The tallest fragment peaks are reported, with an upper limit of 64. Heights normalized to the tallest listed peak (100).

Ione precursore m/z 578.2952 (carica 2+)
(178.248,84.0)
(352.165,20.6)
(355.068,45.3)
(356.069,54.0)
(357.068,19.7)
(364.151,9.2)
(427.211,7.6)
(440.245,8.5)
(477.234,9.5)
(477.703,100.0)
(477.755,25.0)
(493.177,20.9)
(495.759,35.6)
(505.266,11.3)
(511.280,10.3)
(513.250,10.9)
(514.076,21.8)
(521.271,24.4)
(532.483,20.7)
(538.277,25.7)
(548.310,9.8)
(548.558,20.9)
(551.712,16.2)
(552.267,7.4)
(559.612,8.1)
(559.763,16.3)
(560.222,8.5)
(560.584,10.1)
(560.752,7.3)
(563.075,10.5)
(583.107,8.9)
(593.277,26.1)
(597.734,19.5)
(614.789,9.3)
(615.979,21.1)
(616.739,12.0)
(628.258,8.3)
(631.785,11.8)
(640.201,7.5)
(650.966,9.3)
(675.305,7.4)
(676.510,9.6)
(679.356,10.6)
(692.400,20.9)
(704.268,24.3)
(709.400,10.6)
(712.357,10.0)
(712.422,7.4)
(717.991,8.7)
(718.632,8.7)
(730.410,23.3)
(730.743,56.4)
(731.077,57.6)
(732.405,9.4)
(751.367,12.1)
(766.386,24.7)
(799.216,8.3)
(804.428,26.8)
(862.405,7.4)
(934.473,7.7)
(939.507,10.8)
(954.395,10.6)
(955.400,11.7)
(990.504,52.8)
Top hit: SEFLKQAWF
Posterior probability: 90%
Close rivals: none in contention
Modified residues: none
Elemental formula: C57H78N12O14
Calculated mass: 1154.5760 Da
Intensity explained: 14%
From protein: Annexin A1 (ANXA1, P04083)
Location: 5-13
Residues whose order the peaks leave open: S1-E2, K5-A7
Ions assigned: 990.504 is b8, 495.759 is b8 2+, 804.428 is b7, 352.165 is y2, 939.507 is y7, 679.356 is y5, 477.234 is b4, 364.151 is b3

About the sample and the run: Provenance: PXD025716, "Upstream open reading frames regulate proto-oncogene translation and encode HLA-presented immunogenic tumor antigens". Origin (species): Homo sapiens. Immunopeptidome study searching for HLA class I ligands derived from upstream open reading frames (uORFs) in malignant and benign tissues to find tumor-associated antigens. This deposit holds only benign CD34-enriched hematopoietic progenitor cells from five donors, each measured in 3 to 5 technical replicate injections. Sample conditions: material: CD34-enriched hematopoietic progenitor cells from mobilized blood; clinical group: benign (no hematological malignancy); extract: HLA class I peptides (W6/32 immunoaffinity); method: nano-LC-MS/MS, Orbitrap Fusion Lumos, CID, positive. Peptides analyzed as is, no protease digest. The method of fragmentation was CID.